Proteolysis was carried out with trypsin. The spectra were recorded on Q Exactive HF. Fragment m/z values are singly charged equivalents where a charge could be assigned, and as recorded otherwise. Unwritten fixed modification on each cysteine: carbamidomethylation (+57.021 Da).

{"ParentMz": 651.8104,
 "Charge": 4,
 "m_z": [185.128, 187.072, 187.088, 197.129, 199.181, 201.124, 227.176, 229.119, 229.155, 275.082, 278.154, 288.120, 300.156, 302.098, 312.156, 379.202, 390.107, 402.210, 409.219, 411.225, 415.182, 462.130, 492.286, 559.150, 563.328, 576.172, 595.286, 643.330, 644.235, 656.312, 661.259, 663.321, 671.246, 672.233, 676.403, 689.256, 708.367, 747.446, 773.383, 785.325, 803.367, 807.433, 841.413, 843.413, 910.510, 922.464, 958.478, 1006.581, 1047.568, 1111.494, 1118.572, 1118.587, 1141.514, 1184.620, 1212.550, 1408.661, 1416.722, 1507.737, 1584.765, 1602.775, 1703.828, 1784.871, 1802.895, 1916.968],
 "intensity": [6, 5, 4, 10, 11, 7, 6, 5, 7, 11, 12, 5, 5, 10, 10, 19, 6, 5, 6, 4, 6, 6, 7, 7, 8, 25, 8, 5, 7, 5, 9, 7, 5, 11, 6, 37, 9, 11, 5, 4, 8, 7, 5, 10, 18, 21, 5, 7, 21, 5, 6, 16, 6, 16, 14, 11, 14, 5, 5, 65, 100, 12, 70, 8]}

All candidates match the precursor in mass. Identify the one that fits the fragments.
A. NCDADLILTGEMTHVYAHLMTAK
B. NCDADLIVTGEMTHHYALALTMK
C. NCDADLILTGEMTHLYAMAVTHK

Result: B, NCDADLIVTGEMTHHYALALTMK. How many b and y ions does each candidate match? 7 for A, 18 for B and 7 for C.

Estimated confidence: almost certain
Annotated peaks: 278.15 = y_2, 379.20 = y_3, 492.29 = y_4, 563.33 = y_5, 676.40 = y_6, 747.45 = y_7, 910.51 = y_8, 1047.57 = y_9, 1184.62 = y_10, 1416.72 = y_12, 773.38 = y_13^2, 1602.78 = y_14, 1703.83 = y_15, 1802.90 = y_16, 275.08 = b_2, 390.11 = b_3, 576.17 = b_5, 689.26 = b_6, 1584.77 = y_14-H2O, 843.41 = y_15-H2O^2, 1784.87 = y_16-H2O, 559.15 = b_5-NH3, 671.25 = b_6-H2O, 672.23 = b_6-NH3, 785.33 = b_7-NH3, 661.26 = a_6, 185.13 = int(AL), 187.07 = int(DA), 199.18 = int(LI-CO), 201.12 = int(VT), 227.18 = int(LI), 229.12 = int(DL), 288.12 = int(TGE), 300.16 = int(ADL), 302.10 = int(DAD), 415.18 = int(DADL), 462.13 = int(CDAD)